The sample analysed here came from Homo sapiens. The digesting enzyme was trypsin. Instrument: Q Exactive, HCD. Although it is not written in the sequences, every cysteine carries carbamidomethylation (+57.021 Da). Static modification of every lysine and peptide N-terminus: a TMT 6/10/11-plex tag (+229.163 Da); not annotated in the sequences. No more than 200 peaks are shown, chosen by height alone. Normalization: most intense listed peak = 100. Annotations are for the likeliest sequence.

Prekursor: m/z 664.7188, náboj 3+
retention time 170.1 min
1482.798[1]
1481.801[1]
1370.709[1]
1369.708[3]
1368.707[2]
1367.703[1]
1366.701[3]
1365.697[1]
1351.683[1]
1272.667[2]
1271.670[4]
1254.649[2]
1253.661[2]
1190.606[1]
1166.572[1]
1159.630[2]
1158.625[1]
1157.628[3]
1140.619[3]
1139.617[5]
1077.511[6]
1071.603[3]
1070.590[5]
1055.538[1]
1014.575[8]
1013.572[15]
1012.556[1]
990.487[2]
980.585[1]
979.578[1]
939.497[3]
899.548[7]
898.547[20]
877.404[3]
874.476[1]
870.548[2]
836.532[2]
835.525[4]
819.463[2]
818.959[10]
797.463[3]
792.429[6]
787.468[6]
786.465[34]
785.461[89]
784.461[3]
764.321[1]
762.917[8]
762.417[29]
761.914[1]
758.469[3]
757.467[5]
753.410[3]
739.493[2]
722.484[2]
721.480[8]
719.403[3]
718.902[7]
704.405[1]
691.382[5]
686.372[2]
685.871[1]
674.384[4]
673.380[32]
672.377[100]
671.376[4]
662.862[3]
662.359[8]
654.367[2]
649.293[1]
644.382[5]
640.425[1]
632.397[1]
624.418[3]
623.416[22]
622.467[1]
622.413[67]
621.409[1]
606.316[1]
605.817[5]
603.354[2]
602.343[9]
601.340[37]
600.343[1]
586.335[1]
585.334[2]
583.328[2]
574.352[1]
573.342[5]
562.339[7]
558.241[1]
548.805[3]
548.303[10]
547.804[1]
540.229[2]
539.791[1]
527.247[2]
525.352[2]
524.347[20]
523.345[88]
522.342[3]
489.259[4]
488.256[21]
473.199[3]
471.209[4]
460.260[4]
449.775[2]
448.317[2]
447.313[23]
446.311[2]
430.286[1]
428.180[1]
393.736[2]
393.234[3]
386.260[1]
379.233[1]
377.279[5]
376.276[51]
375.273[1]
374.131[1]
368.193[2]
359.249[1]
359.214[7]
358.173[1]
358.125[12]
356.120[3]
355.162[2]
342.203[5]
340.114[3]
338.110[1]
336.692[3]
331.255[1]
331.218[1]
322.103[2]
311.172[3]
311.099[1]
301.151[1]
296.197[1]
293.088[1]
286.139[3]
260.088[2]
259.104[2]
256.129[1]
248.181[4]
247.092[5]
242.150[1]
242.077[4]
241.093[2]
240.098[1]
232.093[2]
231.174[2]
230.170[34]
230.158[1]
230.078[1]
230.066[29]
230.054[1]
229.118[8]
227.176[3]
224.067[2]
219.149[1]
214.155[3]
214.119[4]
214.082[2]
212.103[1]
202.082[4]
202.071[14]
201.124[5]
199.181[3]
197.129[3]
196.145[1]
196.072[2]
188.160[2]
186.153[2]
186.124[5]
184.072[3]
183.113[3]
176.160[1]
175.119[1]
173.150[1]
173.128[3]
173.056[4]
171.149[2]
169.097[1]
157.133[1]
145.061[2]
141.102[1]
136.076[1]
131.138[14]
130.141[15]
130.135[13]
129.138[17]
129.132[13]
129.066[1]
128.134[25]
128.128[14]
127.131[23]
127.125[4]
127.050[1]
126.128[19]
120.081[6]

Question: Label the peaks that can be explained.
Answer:
376.28	y1
523.35	y2
622.41	y3
721.48	y4
835.53	y5
979.58	y7
547.80	y8^2
359.21	b1
488.26	b2
601.34	b3
672.38	b4
785.46	b5
898.55	b6
1013.57	b7
1070.59	b8
1157.63	b9
1271.67	b10
359.25	y1-17
583.33	b3-18
654.37	b4-18
1139.62	b9-18
1253.66	b10-18
1254.65	b10-17
331.22	a1
460.26	a2
573.34	a3
644.38	a4
757.47	a5
870.55	a6
127.05	int(GS-18)
145.06	int(GS)
173.06	int(DG)
184.07	int(SN-18)
186.12	int(NV-28)
199.18	int(LL-28)
201.12	int(LD-28)
202.08	int(SN)
214.12	int(NV)
227.18	int(LL)
229.12	int(LD)
241.09	int(GSN-18)
242.08	int(DGS-18)
259.10	int(GSN)
260.09	int(DGS)
286.14	int(LDG)
301.15	int(SNV)
342.20	int(LLD)
358.17	int(GSNV)
374.13	int(DGSN)
120.08	imm(F)
230.17	cleaved tag
126.13	reporter
127.13	reporter
127.13	reporter
128.13	reporter
128.13	reporter
129.13	reporter
129.14	reporter
130.14	reporter
130.14	reporter
131.14	reporter
231.17	cleaved tag M+1
377.28	y1 M+1
489.26	b2 M+1
524.35	y2 M+1
525.35	y2 M+2
602.34	b3 M+1
623.42	y3 M+1
624.42	y3 M+2
673.38	b4 M+1
674.38	b4 M+2
722.48	y4 M+1
758.47	a5 M+1
786.47	b5 M+1
787.47	b5 M+2
836.53	y5 M+1
899.55	b6 M+1
980.59	y7 M+1
1014.58	b7 M+1
1071.60	b8 M+1
1140.62	b9-18 M+1
1158.63	b9 M+1
1272.67	b10 M+1

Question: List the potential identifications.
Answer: EELALLDGSNVVFK
Posterior probability: 99%

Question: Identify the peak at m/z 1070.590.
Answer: The ion at m/z 1070.590 is b8, corresponding to the first 8 residues (EELALLDG), charge 1+.

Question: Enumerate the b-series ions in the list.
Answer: b1, b2, b3, b4, b5, b6, b7, b8, b9 and b10.

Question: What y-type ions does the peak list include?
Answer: y1, y2, y3, y4, y5, y7 and y8.